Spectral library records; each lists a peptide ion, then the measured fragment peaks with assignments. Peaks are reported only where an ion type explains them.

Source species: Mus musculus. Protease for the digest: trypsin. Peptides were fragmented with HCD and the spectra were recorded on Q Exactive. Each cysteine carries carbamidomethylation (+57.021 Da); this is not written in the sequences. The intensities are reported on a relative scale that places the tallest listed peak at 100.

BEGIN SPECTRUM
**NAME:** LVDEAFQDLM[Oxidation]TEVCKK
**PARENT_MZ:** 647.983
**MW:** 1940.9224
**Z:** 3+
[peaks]
* 147.112 | 13 y1
* 185.164 | 100 a2
* 213.159 | 20 b2
* 275.207 | 8 y2
* 312.155 | 6 internal TEV-H2O
* 316.113 | 48 internal DEA
* 328.186 | 9 b3
* 330.164 | 9 internal TEV
* 344.143 | 10 internal VDE
* 391.159 | 9 internal FQD
* 415.182 | 5 internal VDEA
* 435.237 | 21 y3
* 457.227 | 9 b4
* 463.181 | 7 internal DEAF
* 534.305 | 15 y4
* 625.298 | 7 y10-H2O^2+
* 625.793 | 8 y10-NH3^2+
* 634.304 | 5 y10^2+
* 663.349 | 7 y5
* 707.837 | 12 y11^2+
* 711.356 | 6 y12-CH4SO^2+
* 743.355 | 9 y12^2+
* 764.394 | 19 y6
* 833.390 | 8 y14-CH4SO^2+
* 847.433 | 13 y7-CH4SO
* 865.389 | 10 y14^2+
* 865.890 | 13 y14^2+ isotope
* 911.430 | 16 y7
* 960.517 | 9 y8-CH4SO
* 1024.512 | 12 y8
* 1075.540 | 18 y9-CH4SO
* 1139.540 | 26 y9
* 1203.598 | 7 y10-CH4SO
* 1250.575 | 7 y10-NH3
* 1267.598 | 11 y10
* 1414.663 | 6 y11
END SPECTRUM
Est. probability: 0.99